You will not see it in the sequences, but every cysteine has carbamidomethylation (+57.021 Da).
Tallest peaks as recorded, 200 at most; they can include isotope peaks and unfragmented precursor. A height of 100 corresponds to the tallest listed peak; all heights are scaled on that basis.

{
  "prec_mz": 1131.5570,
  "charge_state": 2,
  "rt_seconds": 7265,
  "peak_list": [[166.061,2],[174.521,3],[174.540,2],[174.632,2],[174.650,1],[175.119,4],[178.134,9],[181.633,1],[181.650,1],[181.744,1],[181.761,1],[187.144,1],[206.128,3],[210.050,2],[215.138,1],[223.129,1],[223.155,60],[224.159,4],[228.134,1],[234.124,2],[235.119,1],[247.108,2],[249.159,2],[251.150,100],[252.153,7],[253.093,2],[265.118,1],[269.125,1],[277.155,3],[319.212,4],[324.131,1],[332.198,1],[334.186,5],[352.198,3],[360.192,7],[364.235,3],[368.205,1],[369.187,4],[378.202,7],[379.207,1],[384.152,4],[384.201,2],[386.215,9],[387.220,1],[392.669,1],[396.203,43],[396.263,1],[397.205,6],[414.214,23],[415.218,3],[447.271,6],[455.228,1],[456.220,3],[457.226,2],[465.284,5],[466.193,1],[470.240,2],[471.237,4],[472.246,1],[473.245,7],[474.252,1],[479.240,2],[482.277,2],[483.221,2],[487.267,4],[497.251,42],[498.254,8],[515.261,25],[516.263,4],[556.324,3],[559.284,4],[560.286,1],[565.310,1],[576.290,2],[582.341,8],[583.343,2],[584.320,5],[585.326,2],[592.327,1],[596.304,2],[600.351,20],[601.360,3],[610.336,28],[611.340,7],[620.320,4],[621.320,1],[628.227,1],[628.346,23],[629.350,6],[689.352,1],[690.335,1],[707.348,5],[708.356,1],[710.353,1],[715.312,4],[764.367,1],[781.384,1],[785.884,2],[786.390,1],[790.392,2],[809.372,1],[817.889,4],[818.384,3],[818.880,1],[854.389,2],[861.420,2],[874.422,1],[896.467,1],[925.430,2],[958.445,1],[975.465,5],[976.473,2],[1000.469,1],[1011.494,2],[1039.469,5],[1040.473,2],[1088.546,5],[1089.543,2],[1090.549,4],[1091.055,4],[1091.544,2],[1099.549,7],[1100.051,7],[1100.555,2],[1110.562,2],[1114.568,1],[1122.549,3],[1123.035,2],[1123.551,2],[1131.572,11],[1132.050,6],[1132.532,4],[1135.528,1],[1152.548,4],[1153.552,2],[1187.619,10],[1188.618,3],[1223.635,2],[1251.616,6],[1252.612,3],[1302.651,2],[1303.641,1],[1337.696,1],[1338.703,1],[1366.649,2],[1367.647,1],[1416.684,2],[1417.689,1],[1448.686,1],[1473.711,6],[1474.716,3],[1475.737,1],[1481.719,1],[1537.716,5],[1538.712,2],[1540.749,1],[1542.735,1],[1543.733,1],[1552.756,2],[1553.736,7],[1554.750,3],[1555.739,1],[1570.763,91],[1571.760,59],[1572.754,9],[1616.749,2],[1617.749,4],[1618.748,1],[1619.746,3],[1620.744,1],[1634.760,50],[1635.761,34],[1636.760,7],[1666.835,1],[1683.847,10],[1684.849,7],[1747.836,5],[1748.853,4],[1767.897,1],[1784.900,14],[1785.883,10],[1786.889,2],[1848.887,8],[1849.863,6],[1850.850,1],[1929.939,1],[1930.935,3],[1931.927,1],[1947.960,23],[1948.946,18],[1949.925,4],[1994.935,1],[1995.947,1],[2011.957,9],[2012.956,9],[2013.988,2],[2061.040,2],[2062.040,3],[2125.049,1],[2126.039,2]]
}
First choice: HLYTLPGNDVINAM[Oxidation]SFSPNR [0.99]
PTMs: oxidation on M14
Theoretical neutral mass: 2261.0899 Da
Mass error: +4.2 ppm
Share of listed intensity explained: 81%
Cleavages seen: 17 of 19
Source protein: Small ribosomal subunit protein RACK1 (rack-1, Q21215)
Location: 232-251
Observed mass: 2261.099 Da
Peak labels:
251.150	b2
1570.763	y15-CH4SO
223.155	a2
1571.760	y15-CH4SO isotope
1634.760	y15
396.203	b3-H2O
497.251	b4-H2O
1635.761	y15 isotope
610.336	b5-H2O
515.261	b4
628.346	b5
1947.960	y18-CH4SO
414.214	b3
600.351	a5
1784.900	y17-CH4SO
1187.619	y11-CH4SO
1683.847	y16-CH4SO
2012.956	y18 isotope
1572.754	y15-CH4SO 2nd isotope
2011.957	y18
386.215	y3
1848.887	y17
498.254	b4-H2O isotope
360.192	LYT-H2O internal
378.202	LYT internal
1684.849	y16-CH4SO isotope
611.340	b5-H2O isotope
1100.051	precursor-CH4SO^2 isotope
252.153	b2 isotope
1099.549	precursor-CH4SO^2
1636.760	y15 2nd isotope
473.245	y4
1473.711	y14-CH4SO
397.205	b3-H2O isotope
1251.616	y11
629.350	b5 isotope
707.348	y6
1039.469	y9
975.465	y9-CH4SO
1537.716	y14
1747.836	y16
1088.546	y10-CH4SO
175.119	y1
516.263	b4 isotope
620.320	y5
384.152	PGND internal
1748.853	y16 isotope
817.889	y15^2
487.267	a4
1617.749	y15-NH3
369.187	y3-NH3
224.159	a2 isotope
1152.548	y10
601.360	a5 isotope
456.220	y4-NH3
1474.716	y14-CH4SO isotope
277.155	LY internal
1188.618	y11-CH4SO isotope
1122.549	precursor-H2O^2
1252.612	y11 isotope
415.218	b3 isotope
818.384	y15^2 isotope
2062.040	y19-CH4SO isotope
1619.746	y15-NH3 2nd isotope
861.420	y8-CH4SO
1123.035	precursor-NH3^2
247.108	YT-H2O internal
1302.651	y12-CH4SO
854.389	y7
785.884	y15-CH4SO^2
2061.040	y19-CH4SO
596.304	PGNDVI internal
1011.494	b9
976.473	y9-CH4SO isotope
1100.555	precursor-CH4SO^2 2nd isotope
1538.712	y14 isotope
1153.552	y10 isotope
1040.473	y9 isotope
1110.562	b10
483.221	PGNDV internal
1616.749	y15-H2O
1366.649	y12
2126.039	y19 isotope
1223.635	b11
925.430	y8
457.226	y4-NH3 isotope
1089.543	y10-CH4SO isotope
1416.684	y13-CH4SO
249.159	LY-CO internal
874.422	y16^2
1618.748	y15-NH3 isotope
690.335	y6-NH3
265.118	YT internal
1367.647	y12 isotope
786.390	y15-CH4SO^2 isotope
1994.935	y18-NH3
455.228	y4-H2O
708.356	y6 isotope
1620.744	y15-NH3 3rd isotope
379.207	LYT internal isotope
474.252	y4 isotope
228.134	IN internal
1337.696	b12
896.467	b8
1338.703	b12 isotope
387.220	y3 isotope
809.372	y15-NH3^2
1135.528	y10-NH3
269.125	PGN internal
1417.689	y13-CH4SO isotope
187.144	TL-CO internal
818.880	y15^2 2nd isotope
368.205	y3-H2O
621.320	y5 isotope
2125.049	y19
215.138	TL internal
1995.947	y18-NH3 isotope

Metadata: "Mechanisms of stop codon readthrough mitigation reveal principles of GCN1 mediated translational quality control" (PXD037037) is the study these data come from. The study covers Caenorhabditis elegans and Homo sapiens. The protein sample was treated with trypsin for digestion. Instrument and fragmentation method: Q Exactive HF, HCD.